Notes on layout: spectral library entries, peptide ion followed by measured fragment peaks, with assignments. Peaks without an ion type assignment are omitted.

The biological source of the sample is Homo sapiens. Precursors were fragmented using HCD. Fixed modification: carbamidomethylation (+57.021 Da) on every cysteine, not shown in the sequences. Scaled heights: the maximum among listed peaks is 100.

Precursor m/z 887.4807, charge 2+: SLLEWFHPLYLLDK
110.072  41% (imm(H))
120.081  8% (imm(F))
129.102  16% (y1-H2O)
130.086  17% (y1-NH3)
136.076  12% (imm(Y))
147.113  22% (y1)
159.092  20% (imm(W))
173.128  67% (a2)
183.149  11% (internal-PL-CO)
201.123  59% (b2)
211.144  19% (internal-PL)
215.139  7% (internal-LE-CO)
235.119  12% (internal-HP)
243.134  26% (internal-LE)
244.130  8% (y2-H2O)
249.160  10% (internal-LY-CO)
257.139  7% (internal-FH-CO)
262.140  39% (y2)
277.155  11% (internal-LY)
285.134  14% (internal-FH)
296.197  11% (b3-H2O)
314.209  24% (b3)
316.129  6% (internal-EW)
348.202  8% (internal-HPL)
374.207  39% (internal-PLY)
375.223  26% (y3)
425.240  11% (b4-H2O)
429.214  10% (internal-LEW)
443.250  16% (b4)
471.214  16% (internal-WFH)
487.292  26% (internal-PLYL)
488.306  25% (y4)
600.375  13% (internal-PLYLL)
611.317  7% (b5-H2O)
629.330  9% (b5)
651.371  27% (y5)
715.403  18% (internal-PLYLLD)
764.457  12% (y6)
776.395  7% (b6)
861.508  100% (y7)
885.463  12% (a7)
895.448  7% (b7-H2O)
913.457  21% (b7)
980.556  20% (y8-H2O)
998.566  25% (y8)
1145.633  20% (y9)
1286.658  7% (b10)
1331.714  13% (y10)
Chance of being right: 99%

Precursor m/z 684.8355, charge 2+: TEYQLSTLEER
101.071  8% (imm(Q))
102.056  3% (imm(E))
136.076  63% (imm(Y))
175.119  18% (y1)
203.103  62% (a2)
213.087  3% (b2-H2O)
231.098  96% (b2)
242.150  3% (internal-QL)
292.129  52% (internal-YQ)
304.161  19% (y2)
376.149  4% (b3-H2O)
394.160  15% (b3)
403.163  4% (internal-EYQ-H2O)
405.213  5% (internal-YQL)
421.169  3% (internal-EYQ)
433.204  9% (y3)
479.253  6% (y8-H2O^2)
504.207  3% (b4-H2O)
522.220  9% (b4)
546.289  10% (y4)
561.279  4% (y9-NH3^2)
635.302  4% (b5)
647.336  24% (y5)
716.357  3% (y6-H2O)
734.367  100% (y6)
829.446  5% (y7-H2O)
830.426  3% (y7-NH3)
847.451  96% (y7)
957.505  4% (y8-H2O)
958.487  17% (y8-NH3)
975.512  48% (y8)
1120.554  2% (y9-H2O)
1121.550  3% (y9-NH3)
1138.575  53% (y9)
Chance of being right: 99%

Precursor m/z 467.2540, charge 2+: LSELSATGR
173.129  28% (a2)
175.120  6% (y1)
183.113  25% (b2-H2O)
189.087  1% (internal-SE-CO)
199.073  8% (internal-SE-H2O)
201.124  32% (b2)
215.140  4% (internal-EL-CO)
217.082  7% (internal-SE)
225.124  1% (internal-EL-H2O)
232.141  10% (y2)
243.135  5% (internal-EL)
312.157  39% (b3-H2O)
316.163  2% (y3-NH3)
330.167  27% (b3)
333.189  20% (y3)
387.202  1% (y4-NH3)
404.227  30% (y4)
415.259  4% (a4)
425.243  4% (b4-H2O)
443.251  5% (b4)
473.248  3% (y5-H2O)
491.259  100% (y5)
604.343  60% (y6)
715.376  5% (y7-H2O)
733.387  50% (y7)
802.411  4% (y8-H2O)
820.419  30% (y8)
Chance of being right: 99%

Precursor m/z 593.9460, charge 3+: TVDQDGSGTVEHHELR
110.071  2% (imm(H))
173.056  1% (internal-DG)
173.128  100% (a2)
175.119  9% (y1)
201.123  18% (b2)
215.102  2% (internal-VD)
216.098  1% (internal-DQ-CO)
243.134  1% (internal-EL)
244.092  9% (internal-DQ)
267.108  2% (internal-EH)
275.126  1% (internal-HH)
288.203  15% (y2)
303.130  2% (internal-GSGT)
316.150  5% (b3)
346.185  4% (y5^2)
359.119  5% (internal-DQD)
401.701  2% (y6-H2O^2)
410.706  2% (y6^2)
417.245  8% (y3)
460.239  4% (y7^2)
510.764  3% (y8^2)
530.266  2% (y9-H2O^2)
539.275  6% (y9^2)
554.304  19% (y4)
573.784  1% (y10-H2O^2)
582.791  4% (y10^2)
602.296  4% (y11-H2O^2)
611.301  12% (y11^2)
659.810  3% (y12-H2O^2)
668.814  9% (y12^2)
691.363  18% (y5)
723.837  3% (y13-H2O^2)
724.332  8% (y13-NH3^2)
732.843  2% (y13^2)
781.352  2% (y14-H2O^2)
781.854  3% (y14-H2O^2 13C)
790.357  11% (y14^2)
802.390  2% (y6-H2O)
820.405  17% (y6)
919.473  9% (y7)
1020.520  4% (y8)
1077.540  10% (y9)
1164.573  4% (y10)
1221.595  8% (y11)
1336.619  8% (y12)
Chance of being right: 99%

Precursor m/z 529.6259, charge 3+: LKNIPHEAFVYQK
129.102  100% (y1-H2O)
130.086  5% (y1-NH3)
136.075  14% (imm(Y))
147.112  13% (y1)
200.139  23% (internal-NI-CO)
228.134  5% (internal-NI)
235.118  4% (internal-PH)
242.185  23% (b2)
352.214  22% (b6^2)
416.735  20% (b7^2)
438.232  13% (y3)
443.738  6% (b8-NH3^2)
452.252  5% (b8^2)
491.931  27% (y12^3)
523.952  14% (p-NH3^3)
525.788  6% (b9^2)
537.301  4% (y4)
559.784  97% (y9^2)
575.326  10% (b10^2)
616.323  5% (y10^2)
656.858  6% (b11^2)
673.345  91% (y11^2)
684.370  15% (y5)
737.394  42% (y12^2)
755.408  24% (y6)
884.448  25% (y7)
1118.561  27% (y9)
Chance of being right: 99%